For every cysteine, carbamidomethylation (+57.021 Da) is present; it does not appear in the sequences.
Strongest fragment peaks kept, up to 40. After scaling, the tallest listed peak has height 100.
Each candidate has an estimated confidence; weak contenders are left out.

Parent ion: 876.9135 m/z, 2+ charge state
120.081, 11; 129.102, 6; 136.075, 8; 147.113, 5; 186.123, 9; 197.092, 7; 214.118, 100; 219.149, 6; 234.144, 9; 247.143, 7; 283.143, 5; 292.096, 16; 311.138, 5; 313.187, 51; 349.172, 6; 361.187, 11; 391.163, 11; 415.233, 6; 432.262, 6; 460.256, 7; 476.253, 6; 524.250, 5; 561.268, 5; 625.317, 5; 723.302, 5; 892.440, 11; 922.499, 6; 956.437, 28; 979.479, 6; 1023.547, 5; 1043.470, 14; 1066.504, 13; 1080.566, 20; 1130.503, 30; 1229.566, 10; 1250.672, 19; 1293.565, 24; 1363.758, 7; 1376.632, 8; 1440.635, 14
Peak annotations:
  147.113 y1 +K
  234.144 y2 +S
  349.172 y3 +D
  625.317 y5 +YL
  956.437 y8 +PSM[Oxidation]
  1043.470 y9 +S
  1130.503 y10 +S
  1293.565 y11 +Y
  1440.635 y12 +F
  214.118 b2 +VN
  313.187 b3 +V
  460.256 b4 +F
  129.102 y1-H2O
  892.440 y8-CH4SO
  1066.504 y10-CH4SO
  1229.566 y11-CH4SO
  1376.632 y12-CH4SO
  197.092 b2-NH3
  186.123 a2
  432.262 a4
  219.149 int. VF-CO
  247.143 int. VF
  283.143 int. FY-CO
  311.138 int. FY
  361.187 int. NVF
  524.250 int. NVFY
  723.302 int. PSM[Oxidation]YLD
  120.081 imm. F
  136.075 imm. Y
Peptide matches: {"VNVFYSSPSM[Oxidation]YLDSK": "firm"}
Modifications: oxidation on M10 | Formula: C79H117N17O26S | Backbone bonds with an ion: 10 of 14 | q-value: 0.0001 | Residues the ladder does not order: V1-N2, P8-M10, Y11-L12
Looks chimeric with: SGM[Oxidation]VLGLGTGSTAAFAVAK (2+), giving b3 292.096, b4 391.163, b6 561.268, y10 922.499, y11 1023.547, y12 1080.566, y14 1250.672, y15 1363.758

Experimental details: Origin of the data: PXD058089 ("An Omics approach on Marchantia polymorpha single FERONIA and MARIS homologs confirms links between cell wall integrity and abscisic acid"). The sample under study is from Marchantia polymorpha. Recorded for this sample: run type: fraction series; material: thallus with rhizoids; pooled conditions: Tak-1, Tak-2, Mpfer-1, Mpmri-1; extract: strong cation exchange fractionation; fraction: SCX fraction 7. Peptides were generated by digestion with trypsin. Instrument: Q Exactive Plus (fragmentation by HCD).